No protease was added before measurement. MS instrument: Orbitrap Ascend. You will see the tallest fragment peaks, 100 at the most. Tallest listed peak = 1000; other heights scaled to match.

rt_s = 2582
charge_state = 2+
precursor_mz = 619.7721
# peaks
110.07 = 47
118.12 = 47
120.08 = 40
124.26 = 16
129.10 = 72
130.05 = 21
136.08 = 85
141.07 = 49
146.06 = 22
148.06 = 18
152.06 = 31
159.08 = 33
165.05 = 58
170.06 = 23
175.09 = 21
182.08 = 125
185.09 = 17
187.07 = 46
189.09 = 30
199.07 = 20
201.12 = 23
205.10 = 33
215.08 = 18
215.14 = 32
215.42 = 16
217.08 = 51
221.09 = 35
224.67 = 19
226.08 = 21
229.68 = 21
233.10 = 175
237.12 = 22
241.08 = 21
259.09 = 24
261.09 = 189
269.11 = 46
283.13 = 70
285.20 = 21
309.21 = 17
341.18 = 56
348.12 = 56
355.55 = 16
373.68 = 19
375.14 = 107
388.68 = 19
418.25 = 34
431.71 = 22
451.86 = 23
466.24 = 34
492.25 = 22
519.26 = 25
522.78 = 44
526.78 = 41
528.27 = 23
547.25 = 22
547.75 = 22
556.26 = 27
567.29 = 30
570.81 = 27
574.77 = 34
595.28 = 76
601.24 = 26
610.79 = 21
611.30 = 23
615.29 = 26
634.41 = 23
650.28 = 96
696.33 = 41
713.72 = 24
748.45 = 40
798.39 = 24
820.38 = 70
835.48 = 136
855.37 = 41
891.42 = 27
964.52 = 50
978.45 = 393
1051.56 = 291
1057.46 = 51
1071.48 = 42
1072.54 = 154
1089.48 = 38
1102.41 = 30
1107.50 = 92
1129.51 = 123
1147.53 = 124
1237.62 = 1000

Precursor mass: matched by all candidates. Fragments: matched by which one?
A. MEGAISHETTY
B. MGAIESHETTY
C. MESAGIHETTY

The peptide is MESAGIHETTY (C). A count of matched b and y ions gives 8 for A, 6 for B and 11 for C.

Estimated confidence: 0.99
Assigned peaks: 182.08 (y1), 283.13 (y2), 650.28 (y5), 820.38 (y7), 891.42 (y8), 978.45 (y9), 1107.50 (y10), 261.09 (b2), 348.12 (b3), 855.37 (b8), 1057.46 (b10), 1089.48 (y10-H2O), 233.10 (a2), 110.07 (H immonium), 136.08 (Y immonium)